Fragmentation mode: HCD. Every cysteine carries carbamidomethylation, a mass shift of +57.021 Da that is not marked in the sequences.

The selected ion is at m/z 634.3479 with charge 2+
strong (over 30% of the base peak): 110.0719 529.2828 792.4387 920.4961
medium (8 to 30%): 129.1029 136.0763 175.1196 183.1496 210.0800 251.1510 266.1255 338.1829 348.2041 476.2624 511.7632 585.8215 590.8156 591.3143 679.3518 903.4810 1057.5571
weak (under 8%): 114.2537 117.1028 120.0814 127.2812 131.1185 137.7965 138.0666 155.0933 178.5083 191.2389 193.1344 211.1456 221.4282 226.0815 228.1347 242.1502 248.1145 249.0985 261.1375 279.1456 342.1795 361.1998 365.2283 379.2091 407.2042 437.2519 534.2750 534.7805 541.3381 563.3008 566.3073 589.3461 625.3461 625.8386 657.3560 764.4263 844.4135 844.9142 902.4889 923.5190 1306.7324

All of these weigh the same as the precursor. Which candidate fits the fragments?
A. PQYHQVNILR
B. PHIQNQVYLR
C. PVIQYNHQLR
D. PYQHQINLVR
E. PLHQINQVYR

The answer is PLHQINQVYR, option E. The matched b and y ions number 2 for A, 6 for B, 2 for C, 2 for D and 13 for E.

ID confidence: very strong, 99%
Explained peaks:
- 175.1196: y1
- 338.1829: y2
- 437.2519: y3
- 679.3518: y5
- 792.4387: y6
- 920.4961: y7
- 1057.5571: y8
- 529.2828: y8++
- 585.8215: y9++
- 211.1456: b2
- 348.2041: b3
- 476.2624: b4
- 589.3461: b5
- 193.1344: b2-H2O
- 183.1496: a2
- 625.3461: p-H2O++
- 625.8386: p-NH3++
- 228.1347: internal-IN
- 242.1502: internal-QI
- 251.1510: internal-LH
- 266.1255: internal-HQ
- 342.1795: internal-NQV
- 379.2091: internal-LHQ
- 110.0719: imm(H)
- 136.0763: imm(Y)